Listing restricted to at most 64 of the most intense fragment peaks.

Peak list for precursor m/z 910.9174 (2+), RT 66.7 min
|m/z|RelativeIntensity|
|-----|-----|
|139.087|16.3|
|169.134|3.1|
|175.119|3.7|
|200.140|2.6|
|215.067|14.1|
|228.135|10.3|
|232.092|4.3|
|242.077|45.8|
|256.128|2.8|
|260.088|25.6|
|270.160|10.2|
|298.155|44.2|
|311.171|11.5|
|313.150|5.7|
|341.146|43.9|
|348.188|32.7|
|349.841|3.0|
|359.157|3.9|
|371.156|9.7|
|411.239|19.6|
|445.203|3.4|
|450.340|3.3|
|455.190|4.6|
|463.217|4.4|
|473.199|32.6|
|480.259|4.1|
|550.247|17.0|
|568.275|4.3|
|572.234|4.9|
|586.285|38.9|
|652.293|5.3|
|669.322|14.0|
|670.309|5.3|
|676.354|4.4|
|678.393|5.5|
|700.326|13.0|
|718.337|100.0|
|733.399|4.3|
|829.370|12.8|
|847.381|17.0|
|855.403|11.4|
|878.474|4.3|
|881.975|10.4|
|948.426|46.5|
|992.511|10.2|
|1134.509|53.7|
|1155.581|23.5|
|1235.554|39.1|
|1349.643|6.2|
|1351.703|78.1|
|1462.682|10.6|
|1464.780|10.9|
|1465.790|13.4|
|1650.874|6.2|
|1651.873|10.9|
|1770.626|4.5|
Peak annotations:
y8 718.337
y11 1134.509
y10 948.426
b2-H2O 242.077
b3-H2O 341.146
y12 1235.554
b5 586.285
y4 348.188
b4 473.199
b2 260.088
y6 550.247
y9 847.381
b6-H2O 669.322
y8-H2O 700.326
y9-H2O 829.370
b7-H2O 855.403
y14 1462.682
internal NL 228.135
internal PASD 371.156
b6-NH3 670.309
b4-H2O 455.190
y5 463.217
b5-H2O 568.275
a2 232.092
b3 359.157
y5-H2O 445.203
internal PAS 256.128
internal NL-CO 200.140
Likeliest peptide: [Carbamidomethyl]-DSVNLTWTEPASDGGSK
Chance of being right: 0.65
Alternatives: D[Carbamidomethyl]SVNLTWTEPASDGGSK (0.05); none of these (0.30)
Measured neutral mass: 1819.820 Da

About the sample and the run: Species sampled: Mus musculus. The study examines homozygous knock-in mice carrying the myofibrillar myopathy-associated filamin C p.W2711X truncation to uncover mechanisms of sarcomeric lesion formation. Type I and type II fibers were laser-microdissected from soleus muscle of homozygous and wild-type mice and compared by label-free spectral-counting proteomics. Sample details: material: soleus muscle fiber sarcoplasm, laser-microdissected; extract: tryptic digest. Digestion protease: trypsin. The instrument used was Q Exactive.